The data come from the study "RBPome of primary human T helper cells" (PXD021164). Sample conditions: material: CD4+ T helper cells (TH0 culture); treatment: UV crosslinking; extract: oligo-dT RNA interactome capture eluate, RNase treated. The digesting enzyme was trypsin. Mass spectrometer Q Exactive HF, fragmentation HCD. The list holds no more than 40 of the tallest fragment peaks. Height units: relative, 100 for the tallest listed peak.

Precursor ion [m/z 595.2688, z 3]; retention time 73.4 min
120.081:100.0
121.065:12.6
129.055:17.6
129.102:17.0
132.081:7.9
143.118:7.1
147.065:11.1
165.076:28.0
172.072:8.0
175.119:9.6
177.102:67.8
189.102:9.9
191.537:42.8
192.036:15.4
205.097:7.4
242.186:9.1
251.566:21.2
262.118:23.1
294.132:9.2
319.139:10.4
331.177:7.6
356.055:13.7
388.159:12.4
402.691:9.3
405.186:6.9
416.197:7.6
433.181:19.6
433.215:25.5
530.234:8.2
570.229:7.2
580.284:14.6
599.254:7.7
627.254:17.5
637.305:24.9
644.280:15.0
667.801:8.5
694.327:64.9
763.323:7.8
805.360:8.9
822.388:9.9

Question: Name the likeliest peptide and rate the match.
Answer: (cam)-FGGNPGGFGNQGGFGNSR (90%)

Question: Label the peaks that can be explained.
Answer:
120.081 → imm F
172.072 → internal-GN
175.119 → y1
177.102 → a1
205.097 → b1
262.118 → b2
319.139 → b3
402.691 → y8-H2O++
405.186 → a4
433.181 → b4
433.215 → y4
530.234 → b5
570.229 → b6-NH3
580.284 → y5
627.254 → b7-NH3
637.305 → y6
644.280 → b7
667.801 → y14-NH3++
694.327 → y7
805.360 → y8-NH3
822.388 → y8